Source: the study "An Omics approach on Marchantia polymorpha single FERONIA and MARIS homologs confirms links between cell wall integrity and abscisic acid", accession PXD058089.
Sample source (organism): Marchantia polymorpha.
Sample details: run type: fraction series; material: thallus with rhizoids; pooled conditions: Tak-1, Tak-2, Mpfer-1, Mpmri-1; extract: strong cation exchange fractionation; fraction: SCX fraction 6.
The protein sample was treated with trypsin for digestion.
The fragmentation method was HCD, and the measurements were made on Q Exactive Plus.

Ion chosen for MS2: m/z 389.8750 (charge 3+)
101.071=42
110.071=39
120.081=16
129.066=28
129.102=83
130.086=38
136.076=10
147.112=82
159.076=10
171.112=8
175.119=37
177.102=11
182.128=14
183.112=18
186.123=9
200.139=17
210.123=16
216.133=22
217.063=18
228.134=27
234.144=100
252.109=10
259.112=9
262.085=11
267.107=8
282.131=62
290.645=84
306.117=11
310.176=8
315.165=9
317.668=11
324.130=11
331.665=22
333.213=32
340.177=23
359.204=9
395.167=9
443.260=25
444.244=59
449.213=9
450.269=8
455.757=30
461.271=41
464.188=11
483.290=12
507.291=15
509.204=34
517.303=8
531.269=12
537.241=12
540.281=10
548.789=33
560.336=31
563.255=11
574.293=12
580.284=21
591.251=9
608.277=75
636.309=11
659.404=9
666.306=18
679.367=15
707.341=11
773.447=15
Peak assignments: 147.11 -> y1 +K, 234.14 -> y2 +S, 333.21 -> y3 +V, 461.27 -> y4 +Q, 560.34 -> y5 +V, 659.40 -> y6 +V, 773.45 -> y7 +N, 455.76 -> y8++ +H, 548.79 -> y10++ +GE, 129.07 -> b2 +AG, 395.17 -> b4 +EH, 509.20 -> b5 +N, 608.28 -> b6 +V, 707.34 -> b7 +V, 129.10 -> y1-H2O, 130.09 -> y1-NH3, 216.13 -> y2-H2O, 443.26 -> y4-H2O, 444.24 -> y4-NH3, 540.28 -> y10-NH3++, 591.25 -> b6-NH3, 101.07 -> a2, 580.28 -> a6, 200.14 -> int. VQ-CO, 228.13 -> int. VQ, 252.11 -> int. HN, 267.11 -> int. EH, 306.12 -> int. GEH-H2O, 315.17 -> int. QVS, 324.13 -> int. GEH, 110.07 -> imm. H
Putative peptide: AGEHNVVQVSK (prob. 99%)
PTMs: none | Calculated monoisotopic mass: 1166.6044 Da | Bonds covered: 10 of 10 | Observed mass: 1166.603 Da